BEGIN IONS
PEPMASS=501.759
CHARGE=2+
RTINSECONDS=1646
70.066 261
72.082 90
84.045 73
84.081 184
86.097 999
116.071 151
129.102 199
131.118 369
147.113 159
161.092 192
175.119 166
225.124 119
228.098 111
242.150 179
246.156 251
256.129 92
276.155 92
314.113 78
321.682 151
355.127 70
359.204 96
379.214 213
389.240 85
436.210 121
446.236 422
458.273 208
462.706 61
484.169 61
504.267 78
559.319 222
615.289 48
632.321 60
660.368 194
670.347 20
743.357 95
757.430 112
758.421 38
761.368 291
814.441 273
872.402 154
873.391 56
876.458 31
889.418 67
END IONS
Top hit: LQEQDLEK
ID confidence: 0.99
Alternatives: none
Modified residues: none
Theoretical neutral mass: 1001.5029 Da
Observed mass: 1001.503 Da
Stretches of unproven order: L1-Q2
Peaks accounted for:
84.045: E-H2O immonium
84.081: K-NH3 immonium
86.097: L/I immonium
129.102: y1-H2O
147.113: y1
225.124: b2-NH3
242.150: b2
276.155: y2
389.240: y3
436.210: y7-H2O^2
504.267: y4
632.321: y5
743.357: y6-H2O
761.368: y6
872.402: y7-NH3

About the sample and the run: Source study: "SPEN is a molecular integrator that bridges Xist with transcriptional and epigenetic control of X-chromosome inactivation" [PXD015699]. Source organism: Mus musculus. The study asks how the Xist-binding protein SPEN mediates gene silencing during X-chromosome loss of activity in mouse embryos and embryonic stem cells. Proteomics after GFP-trap pull-down from nuclear extracts was used to identify protein partners of SPEN's SPOC domain. Digestion of the proteins employed trypsin. Acquisition: HCD on Q Exactive HF-X.